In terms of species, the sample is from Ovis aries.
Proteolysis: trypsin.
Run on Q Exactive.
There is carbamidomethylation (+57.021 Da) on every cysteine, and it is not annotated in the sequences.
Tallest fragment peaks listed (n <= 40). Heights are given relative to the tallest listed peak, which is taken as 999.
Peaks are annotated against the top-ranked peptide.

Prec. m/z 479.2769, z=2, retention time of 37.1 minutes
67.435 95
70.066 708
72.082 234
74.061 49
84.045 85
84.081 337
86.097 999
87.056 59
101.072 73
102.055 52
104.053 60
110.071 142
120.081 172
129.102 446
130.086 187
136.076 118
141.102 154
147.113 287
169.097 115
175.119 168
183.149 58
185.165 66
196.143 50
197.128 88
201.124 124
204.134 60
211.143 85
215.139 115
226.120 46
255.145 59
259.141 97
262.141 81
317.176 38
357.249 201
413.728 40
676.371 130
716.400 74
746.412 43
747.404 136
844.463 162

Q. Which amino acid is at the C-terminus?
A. Residue: lysine (K).

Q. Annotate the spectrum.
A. y(1) (147.11), y(3) (357.25), y(6) (676.37), y(7) (747.40), y(8) (844.46), b(2) (211.14), y(1)-H2O (129.10), y(1)-NH3 (130.09), y(8)-H2O 2+ (413.73), a(2) (183.15), int. PA-CO (141.10), int. PA (169.10), immonium P (70.07), immonium T (74.06), immonium K-NH3 (84.08), immonium L/I (86.10), immonium M (104.05)

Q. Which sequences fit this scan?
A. LPATSMPLK
Posterior probability: 0.99

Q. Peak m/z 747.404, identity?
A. m/z: 747.404 | Ion: y(7) | Description: the last 7 residues (ATSMPLK), charge 1+

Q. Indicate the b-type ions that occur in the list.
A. b2.